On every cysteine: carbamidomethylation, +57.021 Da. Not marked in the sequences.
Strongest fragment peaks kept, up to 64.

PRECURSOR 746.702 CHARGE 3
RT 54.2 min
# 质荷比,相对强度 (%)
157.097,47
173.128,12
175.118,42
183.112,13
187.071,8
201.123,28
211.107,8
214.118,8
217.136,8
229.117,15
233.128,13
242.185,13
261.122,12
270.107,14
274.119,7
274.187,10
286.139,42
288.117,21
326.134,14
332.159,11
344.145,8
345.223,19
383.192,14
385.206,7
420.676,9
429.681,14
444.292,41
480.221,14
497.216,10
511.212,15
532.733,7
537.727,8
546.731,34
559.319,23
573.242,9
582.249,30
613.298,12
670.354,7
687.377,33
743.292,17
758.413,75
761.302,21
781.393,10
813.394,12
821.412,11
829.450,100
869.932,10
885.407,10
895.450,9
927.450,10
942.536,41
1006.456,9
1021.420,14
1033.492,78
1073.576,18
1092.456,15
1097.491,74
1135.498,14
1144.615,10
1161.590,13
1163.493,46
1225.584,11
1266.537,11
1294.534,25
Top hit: GVEVDIGETLKPDEYIGM(ox)TR
Estimated confidence: 0.99
Modified residues: oxidation on M18
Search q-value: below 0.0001
Neutral mass: 2237.084 Da
Order taken from the database: G1-V2, G7-L10, P12-D13, E14-I16, G17-T19
Fragment assignments: {"b2": 157.097, "y1": 175.118, "internal GET-H2O": 270.107, "b3": 286.139, "internal GET": 288.117, "internal EVD-H2O": 326.134, "internal EVD": 344.145, "b4": 385.206, "y4": 480.221, "y10++": 613.298, "y14-CH4SO++": 781.393, "y14++": 813.394, "y7-CH4SO": 821.412, "y15++": 869.932, "y7": 885.407, "y16-CH4SO++": 895.450, "y16++": 927.450, "y9-CH4SO": 1033.492, "y9": 1097.491, "y10-CH4SO": 1161.590, "y10": 1225.584}
Probable co-eluting peptide: ADRDESSPYAAMLAAQDVAVR, charge 3, m/z 746.03; its peaks: b2 187.071, y2 274.187, y3 345.223, y4 444.292, y5 559.319, y6 687.377, y7 758.413, b7 761.302, y8 829.450, y9 942.536, b9 1021.420, y10 1073.576, b10 1092.456, y11 1144.615, b11 1163.493, b12 1294.534

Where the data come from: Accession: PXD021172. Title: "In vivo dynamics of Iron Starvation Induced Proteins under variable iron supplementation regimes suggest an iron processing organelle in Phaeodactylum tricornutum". In terms of species, the sample is from Phaeodactylum tricornutum. Experimental condition: material: cells. The protease here was trypsin. The spectra were recorded on Q Exactive Plus.